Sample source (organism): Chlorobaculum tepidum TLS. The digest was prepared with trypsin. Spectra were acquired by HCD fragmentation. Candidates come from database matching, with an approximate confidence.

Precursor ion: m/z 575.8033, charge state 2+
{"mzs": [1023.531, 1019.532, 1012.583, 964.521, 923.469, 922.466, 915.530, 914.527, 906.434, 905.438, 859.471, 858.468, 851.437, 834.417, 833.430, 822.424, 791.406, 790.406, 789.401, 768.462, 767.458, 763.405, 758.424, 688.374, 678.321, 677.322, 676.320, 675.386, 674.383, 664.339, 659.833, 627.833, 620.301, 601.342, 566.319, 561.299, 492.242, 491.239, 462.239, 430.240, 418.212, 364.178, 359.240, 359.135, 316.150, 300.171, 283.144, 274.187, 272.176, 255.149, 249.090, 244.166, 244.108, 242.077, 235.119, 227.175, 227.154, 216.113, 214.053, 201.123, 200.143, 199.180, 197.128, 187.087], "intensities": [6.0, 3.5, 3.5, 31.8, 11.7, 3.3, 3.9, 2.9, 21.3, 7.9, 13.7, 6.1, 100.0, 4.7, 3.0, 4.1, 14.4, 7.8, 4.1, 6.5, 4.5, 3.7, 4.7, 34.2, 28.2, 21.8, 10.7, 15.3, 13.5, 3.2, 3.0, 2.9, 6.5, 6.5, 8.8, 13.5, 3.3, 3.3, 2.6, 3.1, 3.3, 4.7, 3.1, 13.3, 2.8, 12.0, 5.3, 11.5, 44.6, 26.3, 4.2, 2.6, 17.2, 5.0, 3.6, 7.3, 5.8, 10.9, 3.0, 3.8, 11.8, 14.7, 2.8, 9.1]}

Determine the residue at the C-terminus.
Arginine, R.

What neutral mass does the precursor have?
Multiplying (m/z − 1.00728) by 2 gives a neutral mass of 1149.592 Da.

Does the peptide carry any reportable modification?
No.

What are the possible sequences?
WLYSNQALR (secure)

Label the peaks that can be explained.
ion	m/z
a2	272.18
b2	300.17
y3	359.24
y5	601.34
y6	688.37
y7-H2O	833.43
y7-NH3	834.42
y7	851.44
y8	964.52
Further peaks fit a co-eluting peptide: GWDLGGAGAGMR (2+, m/z 574.27): b2 244.11, b3 359.14, y5 491.24, y8 676.32, y9 789.40